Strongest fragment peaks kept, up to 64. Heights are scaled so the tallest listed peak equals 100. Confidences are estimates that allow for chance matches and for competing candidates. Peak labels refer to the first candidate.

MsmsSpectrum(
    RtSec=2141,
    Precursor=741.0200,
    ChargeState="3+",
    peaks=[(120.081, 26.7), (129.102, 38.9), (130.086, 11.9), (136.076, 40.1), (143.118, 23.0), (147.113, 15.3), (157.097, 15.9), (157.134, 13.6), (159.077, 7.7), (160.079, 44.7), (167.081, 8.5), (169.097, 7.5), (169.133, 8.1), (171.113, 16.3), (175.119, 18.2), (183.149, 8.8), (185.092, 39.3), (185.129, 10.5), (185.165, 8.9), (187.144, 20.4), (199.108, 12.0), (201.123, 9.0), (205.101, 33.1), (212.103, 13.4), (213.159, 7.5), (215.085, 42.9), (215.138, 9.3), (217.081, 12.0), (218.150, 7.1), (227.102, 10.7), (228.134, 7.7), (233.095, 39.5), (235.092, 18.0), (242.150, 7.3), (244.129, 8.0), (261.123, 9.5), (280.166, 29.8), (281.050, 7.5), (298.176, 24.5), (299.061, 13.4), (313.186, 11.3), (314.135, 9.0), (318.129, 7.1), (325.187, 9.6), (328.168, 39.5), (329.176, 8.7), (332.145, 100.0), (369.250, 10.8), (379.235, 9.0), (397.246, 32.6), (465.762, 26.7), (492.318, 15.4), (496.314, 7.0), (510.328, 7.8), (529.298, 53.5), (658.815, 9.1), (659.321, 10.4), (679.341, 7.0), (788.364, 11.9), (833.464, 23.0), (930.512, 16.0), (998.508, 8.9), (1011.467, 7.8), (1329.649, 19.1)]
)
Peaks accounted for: 235.092 y_2 | 332.145 y_3 | 679.341 y_6 | 1329.649 y_12 | 233.095 b_2 | 217.081 y_2-H2O | 314.135 y_3-H2O | 998.508 y_9-H2O | 215.085 b_2-H2O | 328.168 b_3-H2O | 205.101 a_2 | 242.150 int(IAG) | 280.166 int(IPS-H2O) | 298.176 int(IPS) | 318.129 int(TTD)
Plausible peptides:
* MTIAGTTDTPTDVTHHPIPSE, 90%
Explained intensity: 34%; Cleavages seen: 5 of 20; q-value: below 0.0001; Protein match: Glycerol-3-phosphate dehydrogenase, mitochondrial (Gpd2, Q64521); Neutral mass: 2220.038 Da; Termini: one end was not made by the enzyme; Residues whose order the peaks leave open: M1-T2, I3-T9, P10-H15, H16-I18, S20-E21

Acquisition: Sampled organism(s): Mus musculus. Sample details: material: kidney mitochondrial membranes; genotype: wild type; health: healthy; time: age 4-5 weeks. The digesting enzyme was trypsin. Fragmentation: HCD; instrument: Q Exactive HF.